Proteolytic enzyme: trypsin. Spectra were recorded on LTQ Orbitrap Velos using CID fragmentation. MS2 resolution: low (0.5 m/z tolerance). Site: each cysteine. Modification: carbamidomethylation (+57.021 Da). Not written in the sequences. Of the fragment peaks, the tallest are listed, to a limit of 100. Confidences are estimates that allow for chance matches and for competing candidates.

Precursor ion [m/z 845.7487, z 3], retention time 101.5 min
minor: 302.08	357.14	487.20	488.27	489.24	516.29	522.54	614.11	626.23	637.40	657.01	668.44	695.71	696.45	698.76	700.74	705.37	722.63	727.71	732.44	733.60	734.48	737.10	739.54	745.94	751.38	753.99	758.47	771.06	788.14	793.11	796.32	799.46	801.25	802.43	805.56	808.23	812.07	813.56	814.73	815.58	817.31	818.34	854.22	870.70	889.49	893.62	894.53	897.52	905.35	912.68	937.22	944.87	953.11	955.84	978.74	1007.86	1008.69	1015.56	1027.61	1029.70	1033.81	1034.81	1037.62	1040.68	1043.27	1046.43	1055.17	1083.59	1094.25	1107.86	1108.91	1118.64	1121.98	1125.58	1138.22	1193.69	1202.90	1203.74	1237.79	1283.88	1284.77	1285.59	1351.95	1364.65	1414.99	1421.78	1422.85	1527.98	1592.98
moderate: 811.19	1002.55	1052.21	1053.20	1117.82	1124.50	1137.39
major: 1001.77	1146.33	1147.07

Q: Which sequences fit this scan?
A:
  MIGMTPTVIAVHYLDSTDQWEK | 0.99

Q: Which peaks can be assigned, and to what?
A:
b3: 302.08
b5-18: 516.29
b12^2: 626.23
b7: 732.44
y17^2: 1001.77
b19^2: 1037.62
y18^2: 1052.21
y19^2: 1117.82
y20-18^2 or y20-17^2: 1137.39
y20^2: 1146.33
y21^2: 1202.90
y11: 1421.78
y11 M+1: 1422.85